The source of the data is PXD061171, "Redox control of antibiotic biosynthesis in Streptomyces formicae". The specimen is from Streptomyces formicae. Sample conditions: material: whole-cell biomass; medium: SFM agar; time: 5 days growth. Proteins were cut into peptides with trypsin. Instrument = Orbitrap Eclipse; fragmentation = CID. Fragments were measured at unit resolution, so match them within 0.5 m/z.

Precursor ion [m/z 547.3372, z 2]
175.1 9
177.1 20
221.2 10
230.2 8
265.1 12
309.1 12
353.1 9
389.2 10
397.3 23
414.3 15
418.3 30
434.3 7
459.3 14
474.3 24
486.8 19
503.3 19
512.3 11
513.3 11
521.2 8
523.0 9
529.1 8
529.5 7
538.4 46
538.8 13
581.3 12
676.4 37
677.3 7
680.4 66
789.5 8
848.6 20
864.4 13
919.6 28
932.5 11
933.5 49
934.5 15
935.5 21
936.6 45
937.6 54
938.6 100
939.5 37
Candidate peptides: {"[TMTpro]-LYVPAAR": 0.98}
Chemical formula: C45[13C]7H85N11[15N]2O12 | Calculated mass: 1092.6616 Da | Measured neutral mass: 1092.660 Da | Order not shown by the fragments: P4-A5
Labelled peaks: 175.1 -> y1 | 397.3 -> y4-NH3 | 414.3 -> y4 | 418.3 -> b1 | 513.3 -> y5 | 538.4 -> parent-H2O++ | 581.3 -> b2 | 676.4 -> y6 | 677.3 -> y6 isotope | 680.4 -> b3 | 848.6 -> b5 | 919.6 -> b6